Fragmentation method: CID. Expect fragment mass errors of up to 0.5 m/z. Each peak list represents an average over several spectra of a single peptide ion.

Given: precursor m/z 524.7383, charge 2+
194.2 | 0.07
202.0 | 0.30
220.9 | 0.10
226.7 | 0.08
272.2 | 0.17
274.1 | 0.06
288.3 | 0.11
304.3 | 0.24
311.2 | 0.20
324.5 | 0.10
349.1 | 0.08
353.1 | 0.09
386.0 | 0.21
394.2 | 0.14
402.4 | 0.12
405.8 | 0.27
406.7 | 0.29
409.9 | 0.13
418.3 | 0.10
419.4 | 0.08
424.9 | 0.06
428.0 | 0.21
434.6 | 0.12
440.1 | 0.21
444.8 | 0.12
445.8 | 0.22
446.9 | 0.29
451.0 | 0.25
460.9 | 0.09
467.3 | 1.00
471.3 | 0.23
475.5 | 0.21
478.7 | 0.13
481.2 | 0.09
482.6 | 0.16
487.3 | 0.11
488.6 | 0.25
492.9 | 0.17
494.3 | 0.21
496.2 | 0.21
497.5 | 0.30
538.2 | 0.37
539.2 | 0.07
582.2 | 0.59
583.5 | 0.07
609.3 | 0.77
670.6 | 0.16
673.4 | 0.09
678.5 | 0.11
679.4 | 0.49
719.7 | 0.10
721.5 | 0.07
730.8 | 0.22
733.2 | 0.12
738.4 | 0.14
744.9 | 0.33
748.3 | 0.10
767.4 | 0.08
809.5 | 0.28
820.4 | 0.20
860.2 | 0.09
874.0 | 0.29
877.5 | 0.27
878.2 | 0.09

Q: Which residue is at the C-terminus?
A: That is arginine (R).

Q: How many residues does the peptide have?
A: Residues: 9.

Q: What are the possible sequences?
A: Q(pyro)QAEAAYER
Conf.: confident

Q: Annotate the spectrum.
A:
| m/z | ion |
|---|---|
| 467.3 | y3+ |
| 609.3 | y5+ |
| 582.2 | b6+ |
| 538.2 | y4+ |
| 809.5 | y7+ |
| 304.3 | y2+ |
| 440.1 | b4+ |
| 311.2 | b3+ |
| 738.4 | y6+ |
| 539.2 | y4+ 13C |